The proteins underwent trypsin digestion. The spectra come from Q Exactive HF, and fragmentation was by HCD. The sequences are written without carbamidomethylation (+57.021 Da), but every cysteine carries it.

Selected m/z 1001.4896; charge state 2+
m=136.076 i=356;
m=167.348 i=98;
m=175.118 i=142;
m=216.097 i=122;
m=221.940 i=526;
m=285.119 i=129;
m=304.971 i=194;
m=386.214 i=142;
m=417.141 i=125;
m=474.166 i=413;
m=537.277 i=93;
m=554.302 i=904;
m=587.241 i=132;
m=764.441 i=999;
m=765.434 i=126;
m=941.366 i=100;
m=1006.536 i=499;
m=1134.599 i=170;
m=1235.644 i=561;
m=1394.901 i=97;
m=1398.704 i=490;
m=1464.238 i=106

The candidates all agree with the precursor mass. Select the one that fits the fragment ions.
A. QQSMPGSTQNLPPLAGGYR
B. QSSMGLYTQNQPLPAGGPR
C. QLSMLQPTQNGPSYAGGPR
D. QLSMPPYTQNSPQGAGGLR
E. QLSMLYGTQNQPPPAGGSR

B fits best.

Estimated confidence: confident, 99%
Peak identities: y1 (175.118), y4 (386.214), y6 (554.302), y8 (764.441), y10 (1006.536), y11 (1134.599), y12 (1235.644), y13 (1398.704), b2 (216.097), y6-NH3 (537.277), b3-H2O (285.119), b4-NH3 (417.141), b5-NH3 (474.166), b6-NH3 (587.241), Imm-Y (136.076)